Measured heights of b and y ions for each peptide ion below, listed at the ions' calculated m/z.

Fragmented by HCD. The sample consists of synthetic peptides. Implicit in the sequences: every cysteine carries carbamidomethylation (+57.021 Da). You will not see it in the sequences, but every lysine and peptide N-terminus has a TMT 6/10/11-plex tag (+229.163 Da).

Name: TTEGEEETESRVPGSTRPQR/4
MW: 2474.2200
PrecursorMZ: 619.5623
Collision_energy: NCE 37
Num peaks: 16
175.12 40 y_1+
400.23 40 y_3+
414.23 100 y_11+++
449.75 40 y_8++
490.93 100 y_13+++
499.28 20 y_9++
533.94 60 y_14+++
561.31 60 b_3+
576.96 40 y_15+++
618.33 60 b_4+
638.98 20 y_17+++
715.68 40 y_19+++
747.37 100 b_5+
767.71 40 b_19+++
876.41 60 b_6+
1005.46 40 b_7+

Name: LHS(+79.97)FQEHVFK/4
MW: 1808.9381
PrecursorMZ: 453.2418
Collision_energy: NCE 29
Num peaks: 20
240.66 12 b_2++
262.18 3 y_2++
311.71 4 y_3++
324.16 4 b_3++
343.25 13 b_1+
376.28 43 y_1+
380.24 5 y_4++
396.85 13 b_7+++
429.87 2 b_8+++
444.76 3 y_5++
461.72 4 b_5++
480.31 7 b_2+
508.79 3 y_6++
523.34 100 y_2+
526.24 7 b_6++
582.32 4 y_7++
594.77 16 b_7++
622.41 14 y_3+
665.82 2 y_8++
1051.48 3 b_6+

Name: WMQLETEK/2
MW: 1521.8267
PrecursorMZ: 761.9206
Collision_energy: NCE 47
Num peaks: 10
376.28 53 y_1+
416.25 100 b_1+
505.32 13 y_2+
547.29 41 b_2+
606.37 13 y_3+
675.35 34 b_3+
735.41 6 y_4+
788.43 7 b_4+
848.49 4 y_5+
917.48 4 b_5+

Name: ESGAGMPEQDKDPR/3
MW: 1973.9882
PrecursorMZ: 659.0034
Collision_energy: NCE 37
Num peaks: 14
175.12 9 y_1+
272.17 89 y_2+
359.21 4 b_1+
446.24 2 b_2+
503.27 2 b_3+
574.30 3 b_4+
631.32 8 b_5+
762.37 10 b_6+
794.91 3 b_11++
808.90 1 y_13++
852.42 100 b_12++
988.46 2 b_8+
1213.64 1 y_8+
1231.55 5 b_10+

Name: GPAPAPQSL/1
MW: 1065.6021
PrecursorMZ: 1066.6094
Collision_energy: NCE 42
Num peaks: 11
132.10 4 y_1+
219.13 1 y_2+
287.19 80 b_1+
347.19 2 y_3+
384.24 30 b_2+
444.25 15 y_4+
455.28 100 b_3+
515.28 2 y_5+
552.33 12 b_4+
623.37 13 b_5+
848.48 1 b_7+

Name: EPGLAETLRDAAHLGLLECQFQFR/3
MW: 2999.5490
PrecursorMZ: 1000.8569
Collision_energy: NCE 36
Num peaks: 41
175.12 17 y_1+
322.19 4 y_2+
359.21 79 b_1+
450.25 2 y_3+
456.27 2 b_2+
513.29 3 b_3+
597.31 2 y_4+
598.85 6 b_9++
626.37 8 b_4+
656.36 23 b_10++
691.88 3 b_11++
697.41 8 b_5+
725.37 2 y_5+
727.40 8 b_12++
774.39 5 y_12++
795.93 28 b_13++
826.45 9 b_6+
845.43 2 y_14++
852.47 10 b_14++
880.98 10 b_15++
885.40 16 y_6+
927.50 5 b_7+
937.52 13 b_16++
994.06 4 b_17++
1014.45 10 y_7+
1037.54 4 y_17++
1058.58 10 b_18++
1088.06 14 y_18++
1127.53 11 y_8+
1188.10 5 y_20++
1202.63 5 b_20++
1240.61 8 y_9+
1244.64 5 y_21++
1273.15 6 y_22++
1297.64 32 y_10+
1321.68 100 y_23++
1340.19 3 b_22++
1410.72 11 y_11+
1547.78 4 y_12+
1618.82 3 y_13+
1689.85 9 y_14+

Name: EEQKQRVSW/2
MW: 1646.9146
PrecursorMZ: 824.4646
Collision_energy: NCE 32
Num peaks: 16
292.13 11 y_2+
359.21 63 b_1+
488.26 54 b_2+
547.30 14 y_4+
580.84 51 y_7++
616.31 20 b_3+
629.37 100 b_6++
645.36 74 y_8++
675.36 29 y_5+
678.90 39 b_7++
722.42 75 b_8++
973.57 12 b_4+
1032.62 25 y_6+
1101.63 21 b_5+
1160.67 55 y_7+
1289.72 57 y_8+

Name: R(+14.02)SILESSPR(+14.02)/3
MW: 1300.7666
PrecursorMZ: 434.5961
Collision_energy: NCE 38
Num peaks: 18
189.13 48 y_1+
200.65 14 b_1++
244.16 30 b_2++
286.19 28 y_2+
300.71 10 b_3++
357.25 17 b_4++
373.22 17 y_3+
421.77 38 b_5++
460.25 100 y_4+
465.28 34 b_6++
487.32 6 b_2+
508.80 30 b_7++
589.29 85 y_5+
702.38 35 y_6+
815.46 15 y_7+
842.53 6 b_5+
902.49 15 y_8+
1016.59 4 b_7+

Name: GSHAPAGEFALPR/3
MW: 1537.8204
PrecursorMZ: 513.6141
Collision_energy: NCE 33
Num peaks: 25
175.12 4 y_1+
256.14 100 b_3++
272.17 12 y_2+
287.19 2 b_1+
291.66 40 b_4++
340.19 11 b_5++
366.71 1 y_6++
374.22 12 b_2+
375.71 14 b_6++
385.26 8 y_3+
404.22 7 b_7++
456.29 19 y_4+
468.74 14 b_8++
479.26 71 y_9++
511.28 75 b_3+
514.78 5 y_10++
542.27 6 b_9++
577.79 5 b_10++
582.32 83 b_4+
603.36 30 y_5+
732.40 9 y_6+
789.43 51 y_7+
860.46 37 y_8+
957.52 40 y_9+
1028.55 2 y_10+

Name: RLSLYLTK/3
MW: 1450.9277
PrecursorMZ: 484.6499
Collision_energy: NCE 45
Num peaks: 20
193.64 28 b_1++
250.18 5 b_2++
293.70 35 b_3++
350.24 13 b_4++
376.28 65 y_1+
386.27 18 b_1+
431.77 20 b_5++
477.32 100 y_2+
488.31 5 b_6++
499.36 4 b_2+
586.39 19 b_3+
590.41 34 y_3+
699.47 24 b_4+
753.47 11 y_4+
862.53 18 b_5+
866.55 1 y_5+
953.59 1 y_6+
975.62 2 b_6+
1066.67 1 y_7+
1076.67 2 b_7+

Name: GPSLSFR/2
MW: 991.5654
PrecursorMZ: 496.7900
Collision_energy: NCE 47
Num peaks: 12
175.12 100 y_1+
287.19 44 b_1+
322.19 14 y_2+
353.70 1 y_6++
384.24 6 b_2+
409.22 14 y_3+
471.28 69 b_3+
522.30 4 y_4+
584.36 24 b_4+
609.34 5 y_5+
671.39 12 b_5+
706.39 5 y_6+

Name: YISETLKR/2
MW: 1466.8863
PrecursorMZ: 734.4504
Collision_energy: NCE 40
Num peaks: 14
175.12 89 y_1+
373.76 7 y_4++
393.23 100 b_1+
506.32 42 b_2+
532.38 8 y_2+
593.35 20 b_3+
645.46 6 y_3+
647.39 23 b_7++
722.39 24 b_4+
746.51 26 y_4+
823.44 32 b_5+
936.52 15 b_6+
962.58 46 y_6+
1075.67 46 y_7+

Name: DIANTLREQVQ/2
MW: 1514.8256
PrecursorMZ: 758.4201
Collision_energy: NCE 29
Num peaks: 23
147.08 36 y_1+
246.14 20 y_2+
345.20 100 b_1+
374.20 2 y_3+
458.28 37 b_2+
507.30 22 b_7++
529.32 23 b_3+
571.82 21 b_8++
635.85 80 b_9++
643.36 20 b_4+
659.35 6 y_5+
685.39 73 b_10++
744.41 24 b_5+
772.43 9 y_6+
857.49 14 b_6+
873.48 7 y_7+
987.52 12 y_8+
1013.59 2 b_7+
1058.56 24 y_9+
1142.64 2 b_8+
1171.64 26 y_10+
1270.70 4 b_9+
1369.76 3 b_10+

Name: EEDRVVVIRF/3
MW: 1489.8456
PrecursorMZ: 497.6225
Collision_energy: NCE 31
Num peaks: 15
166.09 20 y_1+
359.21 20 b_1+
380.20 44 b_4++
435.27 16 y_3+
444.79 88 y_7++
479.26 24 b_6++
488.26 68 b_2+
502.31 100 y_8++
528.80 60 b_7++
534.34 40 y_4+
566.83 16 y_9++
585.34 32 b_8++
603.28 72 b_3+
633.41 56 y_5+
732.48 48 y_6+